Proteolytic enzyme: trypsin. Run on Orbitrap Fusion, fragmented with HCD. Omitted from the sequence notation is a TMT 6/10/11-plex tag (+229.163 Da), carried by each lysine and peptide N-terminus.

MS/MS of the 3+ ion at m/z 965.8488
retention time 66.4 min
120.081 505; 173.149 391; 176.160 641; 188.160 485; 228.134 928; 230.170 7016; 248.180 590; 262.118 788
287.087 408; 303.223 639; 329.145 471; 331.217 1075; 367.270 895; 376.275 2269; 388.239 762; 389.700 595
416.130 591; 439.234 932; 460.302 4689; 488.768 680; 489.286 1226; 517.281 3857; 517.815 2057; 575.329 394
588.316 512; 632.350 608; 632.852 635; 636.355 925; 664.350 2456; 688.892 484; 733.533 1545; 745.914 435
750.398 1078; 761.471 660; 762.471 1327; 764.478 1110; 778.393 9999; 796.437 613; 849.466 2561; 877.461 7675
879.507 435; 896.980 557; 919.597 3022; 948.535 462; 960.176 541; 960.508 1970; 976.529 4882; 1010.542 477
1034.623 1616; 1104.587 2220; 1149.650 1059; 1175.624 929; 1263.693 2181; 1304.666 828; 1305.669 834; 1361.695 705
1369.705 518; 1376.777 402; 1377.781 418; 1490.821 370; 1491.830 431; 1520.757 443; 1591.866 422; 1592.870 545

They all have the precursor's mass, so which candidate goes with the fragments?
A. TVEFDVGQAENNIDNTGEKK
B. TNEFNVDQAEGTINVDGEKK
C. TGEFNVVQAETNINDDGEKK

Answer: C, TGEFNVVQAETNINDDGEKK.

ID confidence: 0.99
Assigned peaks: 120.081 F immonium, 228.134 internal-VQ, 230.170 cleaved tag, 262.118 internal-FN, 303.223 a1, 329.145 internal-QAE, 331.217 b1, 367.270 y2^2, 376.275 y1, 388.239 b2, 460.302 y4^2, 489.286 a3, 517.281 b3, 517.815 y5^2, 575.329 y6^2, 632.350 y7^2, 632.852 y7^2 M+1, 636.355 a4, 664.350 b4, 688.892 y8^2, 733.533 y2, 745.914 y9^2, 750.398 a5, 778.393 b5, 796.437 y10^2, 849.466 a6, 877.461 b6, 919.597 y4, 948.535 a7, 960.176 parent-NH3^3, 960.508 y13^2, 976.529 b7, 1034.623 y5, 1104.587 b8, 1149.650 y6, 1175.624 b9, 1263.693 y7, 1304.666 b10, 1305.669 b10 M+1, 1376.777 y8, 1377.781 y8 M+1, 1490.821 y9, 1491.830 y9 M+1, 1591.866 y10, 1592.870 y10 M+1